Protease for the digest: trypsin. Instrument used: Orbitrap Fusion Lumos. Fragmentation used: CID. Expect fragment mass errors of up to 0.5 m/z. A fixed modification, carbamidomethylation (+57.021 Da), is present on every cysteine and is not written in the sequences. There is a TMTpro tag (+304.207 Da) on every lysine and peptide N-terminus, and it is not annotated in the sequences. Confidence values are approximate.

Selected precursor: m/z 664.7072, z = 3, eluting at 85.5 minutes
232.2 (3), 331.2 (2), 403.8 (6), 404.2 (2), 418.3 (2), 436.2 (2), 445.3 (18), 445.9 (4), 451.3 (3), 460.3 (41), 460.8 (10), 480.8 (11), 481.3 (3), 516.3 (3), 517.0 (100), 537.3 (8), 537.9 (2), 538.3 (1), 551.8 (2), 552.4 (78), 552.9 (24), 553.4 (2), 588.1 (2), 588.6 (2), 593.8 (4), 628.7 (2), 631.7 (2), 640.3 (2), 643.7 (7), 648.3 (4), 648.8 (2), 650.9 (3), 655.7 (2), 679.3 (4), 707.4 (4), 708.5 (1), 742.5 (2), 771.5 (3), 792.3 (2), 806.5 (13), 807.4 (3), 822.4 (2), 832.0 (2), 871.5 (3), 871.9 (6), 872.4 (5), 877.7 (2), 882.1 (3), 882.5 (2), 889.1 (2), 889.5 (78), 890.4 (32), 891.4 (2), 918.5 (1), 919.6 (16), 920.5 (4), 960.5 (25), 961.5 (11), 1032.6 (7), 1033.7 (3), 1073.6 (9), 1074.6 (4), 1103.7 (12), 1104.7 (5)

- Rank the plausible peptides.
  #1 SVTDVIIAPLCTSVGR (very high)

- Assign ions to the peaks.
  - 232.2: y2
- 331.2: y3
- 418.3: y4
- 445.3: y8^2
- 460.3: b6^2
- 480.8: y9^2
- 517.0: b7^2
- 537.3: y10^2
- 552.4: b8^2
- 593.8: y11^2
- 679.3: y6
- 707.4: b4
- 708.5: b4 iso1
- 806.5: b5
- 807.4: b5 iso1
- 822.4: b13-H2O^2
- 871.5: y8-H2O
- 889.5: y8
- 890.4: y8 iso1
- 919.6: b6
- 920.5: b6 iso1
- 960.5: y9
- 961.5: y9 iso1
- 1032.6: b7
- 1033.7: b7 iso1
- 1073.6: y10
- 1074.6: y10 iso1
- 1103.7: b8
- 1104.7: b8 iso1

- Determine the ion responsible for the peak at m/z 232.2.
  The ion y2 accounts for m/z 232.2: the last 2 residues (GR), charge 1+.

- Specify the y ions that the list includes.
  y2, y3, y4, y6, y8, y9, y10 and y11.